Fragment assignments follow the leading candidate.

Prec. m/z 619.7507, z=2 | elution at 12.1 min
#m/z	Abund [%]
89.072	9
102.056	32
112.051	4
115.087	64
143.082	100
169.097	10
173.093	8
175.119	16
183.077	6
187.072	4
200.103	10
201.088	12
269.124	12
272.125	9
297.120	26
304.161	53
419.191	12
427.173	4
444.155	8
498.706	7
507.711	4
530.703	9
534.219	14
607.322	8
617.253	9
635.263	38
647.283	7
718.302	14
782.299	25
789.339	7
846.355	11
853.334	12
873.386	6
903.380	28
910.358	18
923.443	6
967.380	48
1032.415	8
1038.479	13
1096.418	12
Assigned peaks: [(175.119, "y1"), (304.161, "y2"), (419.191, "y3"), (534.219, "y4"), (635.263, "y5"), (782.299, "y6"), (853.334, "y7"), (427.173, "y7++"), (910.358, "y8"), (967.380, "y9"), (1096.418, "y10"), (143.082, "b2"), (272.125, "b3"), (617.253, "y5-H2O"), (718.302, "y6-CH4SO"), (789.339, "y7-CH4SO"), (846.355, "y8-CH4SO"), (903.380, "y9-CH4SO"), (115.087, "a2"), (173.093, "int AE-CO"), (183.077, "int AE-H2O"), (187.072, "int EG"), (201.088, "int AE"), (102.056, "immonium E")]
Interpretation: AAEGGAM(+15.99)TDDER
Posterior probability: 0.99
Lower-ranked matches: none
Monoisotopic mass: 1237.4881 Da; Mass error: -1.0 ppm; Intensity explained: 79%; Protein: DUF1013 domain-containing protein (Pden_2258, A1B4A6); Organism: Paracoccus denitrificans; Stretches of unproven order: none

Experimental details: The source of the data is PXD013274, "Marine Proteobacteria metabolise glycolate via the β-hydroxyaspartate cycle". Origin (species): Paracoccus denitrificans PD1222. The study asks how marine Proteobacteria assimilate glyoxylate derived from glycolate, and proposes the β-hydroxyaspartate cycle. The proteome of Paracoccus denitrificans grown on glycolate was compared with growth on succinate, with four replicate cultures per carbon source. Sample details: strain: PD1222; material: cells; time: mid-exponential phase; extract: SDS lysate, tryptic peptides (SP3). The proteins were cleaved with trypsin. Instrument of acquisition: Q Exactive.